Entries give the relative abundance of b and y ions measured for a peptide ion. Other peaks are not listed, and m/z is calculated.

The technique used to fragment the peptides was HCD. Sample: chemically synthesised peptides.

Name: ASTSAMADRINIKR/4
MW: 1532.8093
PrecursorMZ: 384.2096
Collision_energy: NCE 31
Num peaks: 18
159.076 19 b2
175.119 37 y1
260.124 2 b3
303.214 5 y2
329.202 2 y8+++
372.882 6 y9+++
396.561 3 y10+++
400.267 27 y6++
416.298 1 y3
425.571 2 y11+++
457.780 17 y7++
488.265 2 y13+++
493.299 87 y8++
530.341 4 y4
558.819 100 y9++
594.338 87 y10++
637.854 87 y11++
688.377 4 y12++

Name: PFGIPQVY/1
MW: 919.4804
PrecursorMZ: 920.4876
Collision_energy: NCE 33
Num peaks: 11
182.081 4 y1
245.128 13 b2
281.150 4 y2
302.150 72 b3
409.208 5 y3
415.234 22 b4
506.261 100 y4
512.287 4 b5
619.345 2 y5
640.345 8 b6
739.414 7 b7

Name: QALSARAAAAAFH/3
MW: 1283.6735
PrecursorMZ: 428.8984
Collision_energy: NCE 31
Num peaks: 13
156.077 100 y1
200.103 4 b2
303.145 16 y2
374.182 6 y3
407.720 3 y8++
443.238 12 y9++
445.219 5 y4
486.754 45 y10++
516.257 4 y5
543.296 16 y11++
578.815 5 y12++
587.294 1 y6
658.331 1 y7

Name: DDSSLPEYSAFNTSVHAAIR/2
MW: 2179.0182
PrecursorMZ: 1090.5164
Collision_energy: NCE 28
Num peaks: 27
175.119 6 y1
231.061 5 b2
288.203 2 y2
318.093 5 b3
359.240 6 y3
405.125 12 b4
430.277 9 y4
518.209 8 b5
567.336 12 y5
666.405 1 y6
718.868 4 y13++
744.305 1 b7
753.437 9 y7
831.915 100 y15++
854.484 8 y8
888.457 13 y16++
907.368 1 b8
931.973 5 y17++
968.527 13 y9
975.489 9 y18++
1033.003 4 y19++
1115.596 17 y10
1186.633 12 y11
1273.665 23 y12
1436.728 9 y13
1565.771 2 y14
1662.823 26 y15

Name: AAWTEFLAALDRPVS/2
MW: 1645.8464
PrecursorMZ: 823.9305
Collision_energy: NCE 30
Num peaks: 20
143.081 5 b2
302.171 18 y3
329.161 17 b3
430.208 13 b4
458.272 28 y4
559.251 11 b5
573.299 36 y5
673.349 1 b12++
686.383 46 y6
706.320 10 b6
757.420 70 y7
819.404 7 b7
828.457 100 y8
890.441 6 b8
941.541 65 y9
961.478 4 b9
1088.610 48 y10
1217.652 23 y11
1318.700 26 y12
1345.690 11 b12

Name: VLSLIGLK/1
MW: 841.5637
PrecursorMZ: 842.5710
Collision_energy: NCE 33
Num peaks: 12
147.113 83 y1
213.160 27 b2
260.197 100 y2
300.192 57 b3
317.218 98 y3
413.276 51 b4
430.302 44 y4
526.360 11 b5
543.386 10 y5
583.381 23 b6
630.419 27 y6
743.503 10 y7